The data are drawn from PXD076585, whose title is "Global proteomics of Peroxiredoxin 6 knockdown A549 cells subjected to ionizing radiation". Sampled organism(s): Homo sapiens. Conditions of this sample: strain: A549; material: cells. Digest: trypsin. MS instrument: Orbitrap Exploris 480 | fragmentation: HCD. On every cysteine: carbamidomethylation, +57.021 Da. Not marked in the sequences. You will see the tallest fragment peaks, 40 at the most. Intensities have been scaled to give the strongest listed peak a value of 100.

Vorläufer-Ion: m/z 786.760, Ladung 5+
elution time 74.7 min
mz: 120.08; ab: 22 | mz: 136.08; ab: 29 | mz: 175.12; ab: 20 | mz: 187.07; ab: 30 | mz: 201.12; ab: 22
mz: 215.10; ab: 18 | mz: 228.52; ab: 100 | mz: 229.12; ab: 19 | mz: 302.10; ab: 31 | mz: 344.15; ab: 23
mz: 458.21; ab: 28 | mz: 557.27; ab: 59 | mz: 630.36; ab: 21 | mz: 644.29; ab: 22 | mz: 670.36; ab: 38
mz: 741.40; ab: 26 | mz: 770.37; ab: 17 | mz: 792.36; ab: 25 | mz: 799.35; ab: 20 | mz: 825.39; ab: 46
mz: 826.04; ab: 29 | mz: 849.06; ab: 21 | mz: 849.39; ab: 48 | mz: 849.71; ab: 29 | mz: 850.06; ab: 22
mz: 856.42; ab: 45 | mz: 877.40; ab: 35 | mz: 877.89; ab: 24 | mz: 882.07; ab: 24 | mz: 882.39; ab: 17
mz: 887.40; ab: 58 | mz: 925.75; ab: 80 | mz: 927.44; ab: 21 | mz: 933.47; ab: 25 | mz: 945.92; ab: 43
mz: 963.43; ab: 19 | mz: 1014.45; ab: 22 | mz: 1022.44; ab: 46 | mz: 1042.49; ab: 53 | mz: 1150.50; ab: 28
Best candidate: SPCIVLADADLDN[Deamidated]AVEFAHHGVFYHQGQCCIAASR (prob. 65%) or SPCIVLADADLDNAVEFAHHGVFYHQGQCCIAASR isolated at M+1 (prob. 20%)
From protein: Aldehyde dehydrogenase 1A1 (ALDH1A1, P00352) | Species: Homo sapiens | Neutral mass: 3928.764 Da
Peak assignments (best match): 175.12 y1, 1022.44 y9, 1150.50 y10, 644.29 y11^2+, 799.35 y13^2+, 877.40 y15^2+, 945.92 y16^2+, 1014.45 y17^2+, 792.36 y20^3+, 825.39 y21^3+, 849.06 y22^3+, 887.40 y23^3+, 925.75 y24^3+, 963.43 y25^3+, 458.21 b4, 557.27 b5, 670.36 b6, 741.40 b7, 856.42 b8, 1042.49 b10, 927.44 b25^3+, 187.07 internal AD, 201.12 internal DL-CO, 229.12 internal DL, 302.10 internal DAD, 344.15 internal DLD, 120.08 imm(F), 136.08 imm(Y), 849.39 y22^3+ 13C